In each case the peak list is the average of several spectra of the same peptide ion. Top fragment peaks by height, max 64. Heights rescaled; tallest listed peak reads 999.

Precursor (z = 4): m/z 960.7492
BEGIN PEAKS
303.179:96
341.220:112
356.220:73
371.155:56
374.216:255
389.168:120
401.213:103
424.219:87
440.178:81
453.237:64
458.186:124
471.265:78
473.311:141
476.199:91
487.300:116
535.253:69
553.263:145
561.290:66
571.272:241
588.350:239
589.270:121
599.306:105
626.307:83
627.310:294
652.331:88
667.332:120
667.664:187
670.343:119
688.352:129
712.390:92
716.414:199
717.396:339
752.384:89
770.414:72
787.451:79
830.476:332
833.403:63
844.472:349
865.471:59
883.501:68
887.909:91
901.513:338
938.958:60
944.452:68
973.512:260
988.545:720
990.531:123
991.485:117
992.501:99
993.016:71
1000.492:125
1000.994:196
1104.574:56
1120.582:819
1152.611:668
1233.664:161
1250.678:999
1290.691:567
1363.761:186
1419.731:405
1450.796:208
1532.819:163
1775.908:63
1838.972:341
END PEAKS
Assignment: INC(cam)NLQRLDGPVTGN(deam)GKIINELEGIFEGAGWNVIK (0.55); alternatively IN(deam)C(cam)NLQRLDGPVTGNGKIINELEGIFEGAGWNVIK (0.25); alternatively INC(cam)N(deam)LQRLDGPVTGNGKIINELEGIFEGAGWNVIK (0.10)
The fragments leave the site open.
Protein match: Pyruvate dehydrogenase E1 component (aceE, P0AFG8); Protein positions: 258-292; Species: Escherichia coli
Labelled peaks (top candidate): 341.220 = int IIN | 473.311 = y(4) | 716.414 = y(6) | 770.414 = y(7)-NH3 | 787.451 = y(7) | 844.472 = y(8) | 973.512 = y(9) | 1120.582 = y(10) | 1233.664 = y(11) | 1290.691 = y(12) | 1419.731 = y(13) | 1532.819 = y(14) | 1775.908 = y(16)

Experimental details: Origin (species): Escherichia coli. Tandem mass spectra were obtained by HCD.